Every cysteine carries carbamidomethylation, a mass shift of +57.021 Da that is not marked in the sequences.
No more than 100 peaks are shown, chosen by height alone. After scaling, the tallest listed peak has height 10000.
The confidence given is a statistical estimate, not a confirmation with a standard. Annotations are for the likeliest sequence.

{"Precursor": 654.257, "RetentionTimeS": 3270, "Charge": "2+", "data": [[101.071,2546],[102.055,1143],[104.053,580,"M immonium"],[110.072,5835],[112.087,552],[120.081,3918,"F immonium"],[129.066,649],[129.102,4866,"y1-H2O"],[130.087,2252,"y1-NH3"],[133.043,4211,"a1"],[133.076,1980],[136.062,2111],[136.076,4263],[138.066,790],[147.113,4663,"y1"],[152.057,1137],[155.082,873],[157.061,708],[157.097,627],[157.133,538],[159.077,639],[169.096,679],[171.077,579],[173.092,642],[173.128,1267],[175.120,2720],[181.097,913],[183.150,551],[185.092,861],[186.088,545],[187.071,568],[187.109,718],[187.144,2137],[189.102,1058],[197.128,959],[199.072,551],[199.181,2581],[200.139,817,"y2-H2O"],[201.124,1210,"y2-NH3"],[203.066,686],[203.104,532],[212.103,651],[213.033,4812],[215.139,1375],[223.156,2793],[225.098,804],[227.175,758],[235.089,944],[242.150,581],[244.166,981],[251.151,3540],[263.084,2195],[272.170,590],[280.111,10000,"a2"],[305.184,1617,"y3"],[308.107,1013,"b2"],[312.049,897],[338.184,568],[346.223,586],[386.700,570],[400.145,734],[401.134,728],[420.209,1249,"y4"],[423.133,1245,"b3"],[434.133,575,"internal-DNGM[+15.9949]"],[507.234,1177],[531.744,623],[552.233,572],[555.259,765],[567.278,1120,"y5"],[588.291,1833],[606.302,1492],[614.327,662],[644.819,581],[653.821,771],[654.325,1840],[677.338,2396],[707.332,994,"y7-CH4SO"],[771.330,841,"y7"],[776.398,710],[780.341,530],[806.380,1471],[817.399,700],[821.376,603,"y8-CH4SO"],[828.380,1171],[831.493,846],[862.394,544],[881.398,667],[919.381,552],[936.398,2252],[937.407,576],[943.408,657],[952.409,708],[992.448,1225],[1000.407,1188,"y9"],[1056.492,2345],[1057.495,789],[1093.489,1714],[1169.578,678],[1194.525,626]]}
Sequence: CFDNGM[+15.9949]FDSAK
Confidence in the match: firm, 99%
Modified residues: oxidation on M6; Formula: C54H78N14O20S2; Calculated mass: 1306.4958 Da; Matched intensity: 30%; Backbone bonds with an ion: 7 of 10; Protein: Probable clathrin heavy chain 1 (chc-1, P34574); Position in protein: 1207-1217; Observed mass: 1306.499 Da; Residues whose order the peaks leave open: C1-F2, G5-M6, S9-A10

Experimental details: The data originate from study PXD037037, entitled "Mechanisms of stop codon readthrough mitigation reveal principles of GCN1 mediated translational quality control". The study's record names Caenorhabditis elegans and Homo sapiens. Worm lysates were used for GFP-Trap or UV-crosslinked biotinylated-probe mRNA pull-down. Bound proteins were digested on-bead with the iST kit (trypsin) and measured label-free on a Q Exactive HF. The proteins were cleaved with trypsin. Which instrument and fragmentation? Q Exactive HF and HCD.